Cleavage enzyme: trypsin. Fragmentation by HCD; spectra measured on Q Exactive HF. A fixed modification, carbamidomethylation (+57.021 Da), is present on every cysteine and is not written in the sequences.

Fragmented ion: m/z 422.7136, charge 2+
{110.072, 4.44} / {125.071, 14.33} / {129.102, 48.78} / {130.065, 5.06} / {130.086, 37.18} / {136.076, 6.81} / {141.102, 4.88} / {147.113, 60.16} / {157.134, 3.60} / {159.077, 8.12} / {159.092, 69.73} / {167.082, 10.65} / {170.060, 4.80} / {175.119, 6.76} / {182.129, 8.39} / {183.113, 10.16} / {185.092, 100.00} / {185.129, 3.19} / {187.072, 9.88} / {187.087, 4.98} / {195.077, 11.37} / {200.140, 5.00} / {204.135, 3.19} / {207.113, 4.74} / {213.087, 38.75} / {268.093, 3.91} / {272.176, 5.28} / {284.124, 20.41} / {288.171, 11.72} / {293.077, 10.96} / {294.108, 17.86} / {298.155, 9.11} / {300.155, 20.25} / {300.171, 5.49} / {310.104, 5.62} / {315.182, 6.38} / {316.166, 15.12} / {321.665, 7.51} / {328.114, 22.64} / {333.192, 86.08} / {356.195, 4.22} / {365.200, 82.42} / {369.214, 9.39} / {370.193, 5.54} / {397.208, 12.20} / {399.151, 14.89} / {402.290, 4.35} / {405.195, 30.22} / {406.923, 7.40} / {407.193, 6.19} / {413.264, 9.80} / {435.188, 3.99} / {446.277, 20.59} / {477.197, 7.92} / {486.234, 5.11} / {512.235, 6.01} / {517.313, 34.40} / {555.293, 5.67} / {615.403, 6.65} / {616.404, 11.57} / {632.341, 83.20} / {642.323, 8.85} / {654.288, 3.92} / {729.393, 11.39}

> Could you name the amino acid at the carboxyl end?
K, that is, lysine.

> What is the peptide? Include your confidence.
DPDALWK
Estimated confidence: 0.99

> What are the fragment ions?
y1 (147.11), y2 (333.19), y3 (446.28), y4 (517.31), y5 (632.34), y6 (729.39), y6^2 (365.20), b2 (213.09), b3 (328.11), b4 (399.15), b5 (512.24), y1-18 (129.10), y1-17 (130.09), y2-18 (315.18), y2-17 (316.17), y6-18^2 (356.20), b2-18 (195.08), b3-18 (310.10), a2 (185.09), internal AL-28 (157.13), internal DA-28 (159.08), internal AL (185.13), internal DA (187.07), internal LW-28 (272.18), internal PDA (284.12), internal DAL (300.16), internal LW (300.17), internal PDAL (397.21), internal DALW (486.23), immonium W (159.09)

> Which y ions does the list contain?
y1, y2, y3, y4, y5 and y6.